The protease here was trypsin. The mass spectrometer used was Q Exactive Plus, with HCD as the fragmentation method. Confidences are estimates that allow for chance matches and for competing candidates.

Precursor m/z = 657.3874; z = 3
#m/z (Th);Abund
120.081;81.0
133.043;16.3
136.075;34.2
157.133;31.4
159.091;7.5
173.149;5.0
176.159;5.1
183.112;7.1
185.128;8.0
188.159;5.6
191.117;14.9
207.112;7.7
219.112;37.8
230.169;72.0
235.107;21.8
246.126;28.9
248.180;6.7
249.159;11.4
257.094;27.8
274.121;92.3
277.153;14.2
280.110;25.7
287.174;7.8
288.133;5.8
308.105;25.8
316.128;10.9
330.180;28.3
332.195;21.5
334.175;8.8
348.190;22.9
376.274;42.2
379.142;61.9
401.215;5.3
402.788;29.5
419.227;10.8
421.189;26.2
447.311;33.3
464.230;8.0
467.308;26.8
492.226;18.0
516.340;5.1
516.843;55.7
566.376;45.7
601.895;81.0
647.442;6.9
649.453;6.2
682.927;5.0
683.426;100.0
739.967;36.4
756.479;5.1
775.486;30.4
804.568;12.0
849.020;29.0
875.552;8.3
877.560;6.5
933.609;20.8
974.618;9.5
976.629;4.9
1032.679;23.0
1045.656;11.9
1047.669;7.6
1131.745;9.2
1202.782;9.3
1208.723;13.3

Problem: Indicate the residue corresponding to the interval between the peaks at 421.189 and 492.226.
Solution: Taking the difference yields 71.037, in agreement with alanine (A), residue mass 71.037.

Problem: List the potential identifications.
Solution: LC(cam)FALYAVVEK(tmt)AK(tmt) 99%

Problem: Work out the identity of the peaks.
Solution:
y8²⁺: 683.426
b2: 274.121
F immonium: 120.081
y7²⁺: 601.895
intact tag: 230.169
C(cam)FA internal: 379.142
y5²⁺: 516.843
y6²⁺: 566.376
y1: 376.274
FA internal: 219.112
y9²⁺: 739.967
Y immonium: 136.075
y2: 447.311
AL-CO internal: 157.133
y10²⁺: 775.486
y3²⁺: 402.788
y11²⁺: 849.020
a2: 246.126
y4²⁺: 467.308
b3: 421.189
C(cam)F internal: 308.105
C(cam)F-CO internal: 280.110
y5: 1032.679
ALY internal: 348.190
YA internal: 235.107
FAL internal: 332.195
y4: 933.609
b4: 492.226
C(cam) immonium: 133.043
FA-CO internal: 191.117
LY internal: 277.153
y3: 804.568
LY-CO internal: 249.159
ALYA internal: 419.227
y7: 1202.782
y6: 1131.745
YAV internal: 334.175
AL internal: 185.128
a4: 464.230
YA-CO internal: 207.112

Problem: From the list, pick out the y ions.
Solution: y1, y2, y3, y4, y5, y6, y7, y8, y9, y10 and y11.

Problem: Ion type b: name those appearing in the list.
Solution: b2, b3 and b4.